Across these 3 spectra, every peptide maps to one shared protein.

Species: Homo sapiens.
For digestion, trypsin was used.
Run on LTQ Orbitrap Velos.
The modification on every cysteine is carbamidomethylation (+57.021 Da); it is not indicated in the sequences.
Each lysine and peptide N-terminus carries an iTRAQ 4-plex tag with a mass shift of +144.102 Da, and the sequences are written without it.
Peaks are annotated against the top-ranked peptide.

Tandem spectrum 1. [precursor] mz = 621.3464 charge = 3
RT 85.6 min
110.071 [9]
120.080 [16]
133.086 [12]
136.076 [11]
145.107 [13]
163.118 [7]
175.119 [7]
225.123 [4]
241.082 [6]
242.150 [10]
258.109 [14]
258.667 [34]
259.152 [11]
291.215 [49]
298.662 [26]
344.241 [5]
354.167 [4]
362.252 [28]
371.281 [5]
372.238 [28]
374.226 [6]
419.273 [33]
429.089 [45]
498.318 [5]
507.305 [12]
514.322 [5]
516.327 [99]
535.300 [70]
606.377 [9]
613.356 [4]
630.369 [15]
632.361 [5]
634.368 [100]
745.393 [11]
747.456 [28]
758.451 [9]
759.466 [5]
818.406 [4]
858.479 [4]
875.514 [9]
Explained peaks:
mz,ion
291.215,y(1) +K
362.252,y(2) +A
419.273,y(3) +G
516.327,y(4) +P
258.667,y(4) 2+
630.369,y(5) +N
745.393,y(6) +D
858.479,y(7) +L
259.152,b(1) +N
372.238,b(2) +I
535.300,b(3) +Y
634.368,b(4) +V
747.456,b(5) +L
875.514,b(6) +Q
498.318,y(4)-H2O
344.241,a(2)
507.305,a(3)
606.377,a(4)
242.150,int(LQ)
258.109,int(QE)
136.076,immonium Y
145.107,intact tag
Peptide call: NIYVLQELDNPGAK - 0.99

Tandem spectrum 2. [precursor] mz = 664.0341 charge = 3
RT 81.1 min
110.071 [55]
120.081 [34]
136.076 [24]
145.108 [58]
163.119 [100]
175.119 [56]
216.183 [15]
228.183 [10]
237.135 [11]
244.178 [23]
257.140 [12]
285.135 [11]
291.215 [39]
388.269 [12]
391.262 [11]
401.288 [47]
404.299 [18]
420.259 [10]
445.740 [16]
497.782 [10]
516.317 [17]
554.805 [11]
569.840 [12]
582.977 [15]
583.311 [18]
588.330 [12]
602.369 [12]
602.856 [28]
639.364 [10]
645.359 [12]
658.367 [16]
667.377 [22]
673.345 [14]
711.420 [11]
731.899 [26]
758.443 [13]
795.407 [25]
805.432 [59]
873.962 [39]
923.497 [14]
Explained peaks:
mz,ion
175.119,y(1) +R
401.288,y(3) +LL
516.317,y(4) +D
645.359,y(5) +E
758.443,y(6) +L
602.856,y(9) 2+ +SSK
667.377,y(10) 2+ +E
731.899,y(11) 2+ +E
805.432,y(12) 2+ +F
873.962,y(13) 2+ +H
582.977,y(13) 3+
244.178,b(1) +V
795.407,b(11) 2+
216.183,a(1)
257.140,int(HF-CO)
285.135,int(HF)
602.369,int(SKLE)
110.071,immonium H
120.081,immonium F
145.108,intact tag
583.311,y(13) 3+ isotope
Peptide call: VHFEESSKLEDLLR - 0.99

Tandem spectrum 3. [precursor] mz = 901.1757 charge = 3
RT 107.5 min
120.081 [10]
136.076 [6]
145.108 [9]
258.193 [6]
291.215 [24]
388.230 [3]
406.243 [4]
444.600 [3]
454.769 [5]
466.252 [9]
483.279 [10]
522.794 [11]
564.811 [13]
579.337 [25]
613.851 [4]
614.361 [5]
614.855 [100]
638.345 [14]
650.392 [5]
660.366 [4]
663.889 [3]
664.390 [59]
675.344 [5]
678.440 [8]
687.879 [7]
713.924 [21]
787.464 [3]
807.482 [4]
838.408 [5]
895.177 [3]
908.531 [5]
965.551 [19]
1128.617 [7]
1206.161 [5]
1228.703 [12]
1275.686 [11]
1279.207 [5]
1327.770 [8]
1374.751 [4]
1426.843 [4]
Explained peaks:
mz,ion
291.215,y(1) +K
406.243,y(2) +D
678.440,y(3) +K
807.482,y(4) +E
908.531,y(5) +T
454.769,y(5) 2+
965.551,y(6) +G
483.279,y(6) 2+
1128.617,y(7) +Y
564.811,y(7) 2+
1275.686,y(8) +F
638.345,y(8) 2+
1374.751,y(9) +V
687.879,y(9) 2+
258.193,b(1) +I
660.366,b(5)
466.252,b(7) 2+ +RD
522.794,b(8) 2+ +L
579.337,b(9) 2+ +L
1228.703,b(10) +A
614.855,b(10) 2+
1327.770,b(11) +V
664.390,b(11) 2+
1426.843,b(12) +V
713.924,b(12) 2+
787.464,b(13) 2+ +F
1206.161,b(19) 2+
388.230,y(2)-H2O
895.177,parent-H2O 3+
120.081,immonium F
136.076,immonium Y
145.108,intact tag
Peptide call: IISSDRDLLAVVFYGTEKDK - 0.99

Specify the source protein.
X-ray repair cross-complementing protein 6 (XRCC6, P12956).

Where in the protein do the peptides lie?
IISSDRDLLAVVFYGTEKDK (75-94), NIYVLQELDNPGAK (101-114), VHFEESSKLEDLLR (231-244).

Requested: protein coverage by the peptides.
The covered part amounts to 48 of 609 residues (8%).